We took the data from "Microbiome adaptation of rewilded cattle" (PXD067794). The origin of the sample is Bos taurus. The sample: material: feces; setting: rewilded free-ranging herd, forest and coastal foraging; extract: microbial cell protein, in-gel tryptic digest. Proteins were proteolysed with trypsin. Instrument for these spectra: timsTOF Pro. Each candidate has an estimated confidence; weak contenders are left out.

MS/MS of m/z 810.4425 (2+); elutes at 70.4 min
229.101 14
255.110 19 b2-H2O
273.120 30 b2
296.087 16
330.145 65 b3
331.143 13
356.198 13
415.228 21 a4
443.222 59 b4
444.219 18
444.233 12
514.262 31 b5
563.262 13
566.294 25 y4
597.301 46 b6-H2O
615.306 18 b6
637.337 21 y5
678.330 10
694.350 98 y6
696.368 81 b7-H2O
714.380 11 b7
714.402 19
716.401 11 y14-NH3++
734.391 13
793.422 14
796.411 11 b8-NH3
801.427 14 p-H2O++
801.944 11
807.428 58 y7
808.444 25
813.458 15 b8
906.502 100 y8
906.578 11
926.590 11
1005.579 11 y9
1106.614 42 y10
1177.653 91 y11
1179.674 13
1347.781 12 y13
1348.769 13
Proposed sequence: [Carbamidomethyl]-NTGIATVVLGAYDLR
Confidence: more likely than not, 75%
Other contenders: other, less likely, 25%
Neutral mass: 1618.870 Da